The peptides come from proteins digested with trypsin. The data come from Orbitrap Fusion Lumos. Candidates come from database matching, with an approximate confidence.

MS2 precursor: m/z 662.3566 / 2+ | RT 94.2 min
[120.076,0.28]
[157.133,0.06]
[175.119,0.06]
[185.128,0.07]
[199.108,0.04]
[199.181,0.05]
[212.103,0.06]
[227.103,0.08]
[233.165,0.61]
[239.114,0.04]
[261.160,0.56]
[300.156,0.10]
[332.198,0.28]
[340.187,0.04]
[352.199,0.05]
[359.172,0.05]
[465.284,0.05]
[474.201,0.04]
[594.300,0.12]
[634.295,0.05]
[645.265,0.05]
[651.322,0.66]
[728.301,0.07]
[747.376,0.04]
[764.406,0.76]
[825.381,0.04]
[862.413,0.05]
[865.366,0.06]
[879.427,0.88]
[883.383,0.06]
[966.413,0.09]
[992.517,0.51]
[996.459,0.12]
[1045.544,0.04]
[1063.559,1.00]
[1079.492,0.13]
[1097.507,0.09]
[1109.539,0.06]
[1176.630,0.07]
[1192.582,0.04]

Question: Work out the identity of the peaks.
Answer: 175.12 = y1 +R | 594.30 = y5 | 651.32 = y6 +G | 764.41 = y7 +L | 879.43 = y8 +D | 992.52 = y9 +L | 1063.56 = y10 +A | 1176.63 = y11 +L | 261.16 = b2 +FL | 332.20 = b3 +A | 634.30 = y6-NH3 | 747.38 = y7-NH3 | 862.41 = y8-NH3 | 1045.54 = y10-H2O | 233.17 = a2 | 157.13 = int(LA-CO) | 185.13 = int(LA) | 300.16 = int(ALD)

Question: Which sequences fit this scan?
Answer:
* FLALDLGGTNFR 0.99

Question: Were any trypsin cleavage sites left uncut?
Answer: Zero missed sites.

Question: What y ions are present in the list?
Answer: y1, y5, y6, y7, y8, y9, y10 and y11.

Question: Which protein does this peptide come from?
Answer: Phosphotransferase (g.27757, A0A1B6F4G1, Cuerna arida), residues 106 to 117 (not unique: other genes encoding it, 4).